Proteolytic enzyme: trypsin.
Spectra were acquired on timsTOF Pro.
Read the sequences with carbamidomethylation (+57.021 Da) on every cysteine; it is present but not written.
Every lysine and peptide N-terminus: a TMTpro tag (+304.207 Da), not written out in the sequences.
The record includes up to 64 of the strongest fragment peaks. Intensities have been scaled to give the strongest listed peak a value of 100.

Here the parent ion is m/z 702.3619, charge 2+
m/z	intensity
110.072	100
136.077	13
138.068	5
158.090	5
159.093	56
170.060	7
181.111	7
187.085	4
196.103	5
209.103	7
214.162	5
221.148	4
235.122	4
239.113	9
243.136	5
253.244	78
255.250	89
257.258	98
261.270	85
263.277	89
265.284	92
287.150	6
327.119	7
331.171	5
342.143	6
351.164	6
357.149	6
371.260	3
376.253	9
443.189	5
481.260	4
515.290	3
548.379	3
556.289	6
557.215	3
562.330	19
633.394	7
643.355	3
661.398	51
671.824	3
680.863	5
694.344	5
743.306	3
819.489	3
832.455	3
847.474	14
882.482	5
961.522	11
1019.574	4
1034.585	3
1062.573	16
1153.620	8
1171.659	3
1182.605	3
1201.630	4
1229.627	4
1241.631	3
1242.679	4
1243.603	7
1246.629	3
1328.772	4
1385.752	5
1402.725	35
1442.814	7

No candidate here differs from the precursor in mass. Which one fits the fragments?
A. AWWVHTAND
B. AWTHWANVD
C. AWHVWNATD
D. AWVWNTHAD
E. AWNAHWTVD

D, namely AWVWNTHAD. Match counts for b and y ions: 3 for A, 2 for B, 2 for C, 9 for D and 2 for E.

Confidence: 0.90
Assignments: 110.072 -> immonium H; 159.093 -> immonium W; 342.143 -> y3; 376.253 -> b1; 443.189 -> y4; 562.330 -> b2; 633.394 -> a3; 661.398 -> b3; 743.306 -> y6; 819.489 -> a4; 847.474 -> b4; 961.522 -> b5; 1062.573 -> b6; 1182.605 -> b7-17